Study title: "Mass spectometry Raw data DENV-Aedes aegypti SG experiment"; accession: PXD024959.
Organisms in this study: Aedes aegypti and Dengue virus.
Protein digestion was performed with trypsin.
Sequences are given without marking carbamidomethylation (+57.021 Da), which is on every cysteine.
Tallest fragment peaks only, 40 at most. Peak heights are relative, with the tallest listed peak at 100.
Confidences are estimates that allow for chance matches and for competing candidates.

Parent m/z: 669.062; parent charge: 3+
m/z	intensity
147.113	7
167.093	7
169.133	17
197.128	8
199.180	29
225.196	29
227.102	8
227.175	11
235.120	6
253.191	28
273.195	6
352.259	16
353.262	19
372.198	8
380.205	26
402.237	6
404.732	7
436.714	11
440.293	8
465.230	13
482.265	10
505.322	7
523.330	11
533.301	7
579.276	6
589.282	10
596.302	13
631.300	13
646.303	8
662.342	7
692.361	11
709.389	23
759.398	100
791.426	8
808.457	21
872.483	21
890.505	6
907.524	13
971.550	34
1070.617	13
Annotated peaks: y1 (147.113); internal-PV-CO (169.133); internal-PV (197.128); a2 (199.180); internal-PE (227.102); b2 (227.175); y6++ (380.205); y4 (533.301); internal-PVGLDN (596.302); y5 (662.342); y6 (759.398); y7 (872.483); y8 (971.550); y9 (1070.617)
Best candidate: LLPVGLDNLVVIPEETRK, 90%
Mods: none
Elemental formula: C91H157N23O27
Theoretical neutral mass: 2004.1619 Da
Matched intensity: 50%
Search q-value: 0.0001
Neutral mass: 2004.164 Da
Residues the ladder does not order: P3-L9, E15-R17